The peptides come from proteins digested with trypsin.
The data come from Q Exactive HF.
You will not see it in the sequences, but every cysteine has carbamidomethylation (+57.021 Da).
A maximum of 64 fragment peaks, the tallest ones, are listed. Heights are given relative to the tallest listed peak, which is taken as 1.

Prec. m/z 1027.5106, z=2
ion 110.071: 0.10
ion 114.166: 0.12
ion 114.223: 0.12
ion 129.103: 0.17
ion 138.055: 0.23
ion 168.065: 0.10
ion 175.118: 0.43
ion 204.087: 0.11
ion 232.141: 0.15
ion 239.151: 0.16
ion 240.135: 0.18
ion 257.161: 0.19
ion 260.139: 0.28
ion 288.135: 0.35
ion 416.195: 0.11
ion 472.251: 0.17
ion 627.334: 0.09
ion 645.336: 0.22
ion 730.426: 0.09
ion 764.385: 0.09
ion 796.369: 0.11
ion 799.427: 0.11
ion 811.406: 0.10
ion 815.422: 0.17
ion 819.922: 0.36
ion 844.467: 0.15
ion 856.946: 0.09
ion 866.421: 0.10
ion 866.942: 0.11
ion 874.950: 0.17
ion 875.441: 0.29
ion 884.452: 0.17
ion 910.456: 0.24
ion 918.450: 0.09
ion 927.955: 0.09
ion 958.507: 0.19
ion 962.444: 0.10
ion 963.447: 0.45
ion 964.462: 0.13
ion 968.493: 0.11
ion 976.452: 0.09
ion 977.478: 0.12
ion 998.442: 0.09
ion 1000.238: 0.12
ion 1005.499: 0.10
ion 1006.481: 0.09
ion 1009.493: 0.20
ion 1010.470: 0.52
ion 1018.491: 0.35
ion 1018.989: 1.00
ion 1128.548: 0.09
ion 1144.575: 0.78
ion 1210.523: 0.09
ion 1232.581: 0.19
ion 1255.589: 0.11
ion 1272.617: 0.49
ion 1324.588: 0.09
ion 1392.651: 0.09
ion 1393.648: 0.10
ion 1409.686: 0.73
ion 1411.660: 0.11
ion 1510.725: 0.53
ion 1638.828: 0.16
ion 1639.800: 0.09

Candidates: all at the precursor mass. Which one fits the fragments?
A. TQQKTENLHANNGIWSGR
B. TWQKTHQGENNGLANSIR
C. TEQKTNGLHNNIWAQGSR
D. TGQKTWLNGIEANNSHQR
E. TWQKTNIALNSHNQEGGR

TWQKTHQGENNGLANSIR, candidate B.

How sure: 99%
Annotated peaks: {"immonium H": 110.071, "y1": 175.118, "internal QK": 257.161, "a2": 260.139, "b2": 288.135, "b3": 416.195, "y4-NH3": 472.251, "b5-H2O": 627.334, "b5": 645.336, "y7": 730.426, "b6-H2O": 764.385, "y15-NH3++": 811.406, "y15++": 819.922, "y8": 844.467, "y16-H2O++": 874.950, "y16-NH3++": 875.441, "b7": 910.456, "y9": 958.507, "y17-NH3++": 968.493, "precursor-H2O++": 1018.491, "precursor-NH3++": 1018.989, "y11": 1144.575, "y12-NH3": 1255.589, "y12": 1272.617, "b11": 1324.588, "y13-NH3": 1392.651, "y13-NH3 13C": 1393.648, "y13": 1409.686, "y14": 1510.725, "y15": 1638.828}